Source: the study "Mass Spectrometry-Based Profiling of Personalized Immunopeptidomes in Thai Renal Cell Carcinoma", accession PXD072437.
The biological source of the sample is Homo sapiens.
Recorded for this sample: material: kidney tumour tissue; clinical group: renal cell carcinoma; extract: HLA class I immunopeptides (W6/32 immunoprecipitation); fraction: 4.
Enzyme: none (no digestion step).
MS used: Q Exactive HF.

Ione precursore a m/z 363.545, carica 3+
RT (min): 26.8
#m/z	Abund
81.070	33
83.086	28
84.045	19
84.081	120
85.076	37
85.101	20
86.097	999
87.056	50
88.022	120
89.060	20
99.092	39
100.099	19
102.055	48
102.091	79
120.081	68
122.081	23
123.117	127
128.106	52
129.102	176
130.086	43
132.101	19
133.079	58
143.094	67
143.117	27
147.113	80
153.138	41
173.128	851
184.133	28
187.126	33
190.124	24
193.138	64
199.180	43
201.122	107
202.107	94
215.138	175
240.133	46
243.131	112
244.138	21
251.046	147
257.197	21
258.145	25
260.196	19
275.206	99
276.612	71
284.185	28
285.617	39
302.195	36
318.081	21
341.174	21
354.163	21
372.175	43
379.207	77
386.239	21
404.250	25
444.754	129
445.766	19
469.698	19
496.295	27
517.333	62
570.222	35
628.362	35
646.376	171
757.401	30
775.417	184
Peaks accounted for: 147.113: y1 +K | 275.206: y2 +K | 404.250: y3 +E | 517.333: y4 +L | 646.376: y5 +E | 775.417: y6 +E | 444.754: y7 2+ +I | 201.122: b2 +SI | 129.102: y1-H2O | 130.086: y1-NH3 | 257.197: y2-H2O | 386.239: y3-H2O | 628.362: y5-H2O | 757.401: y6-H2O | 379.207: y6-H2O 2+ | 173.128: a2 | 240.133: int. EK-H2O | 258.145: int. EK | 354.163: int. IEE-H2O | 372.175: int. IEE | 84.045: imm(E-H2O) | 84.081: imm(K-NH3) | 86.097: imm(L/I) | 102.055: imm(E)
Plausible peptides:
1. SIIEELEKK (99%)
PTMs: none
Molecular formula: C48H85N11O17
Monoisotopic mass: 1087.6125 Da
Intensity explained: 63%
Cleavages seen: 7 of 8
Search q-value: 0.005
Protein match: Angiopoietin-2 (ANGPT2, O15123)
Observed mass: 1087.613 Da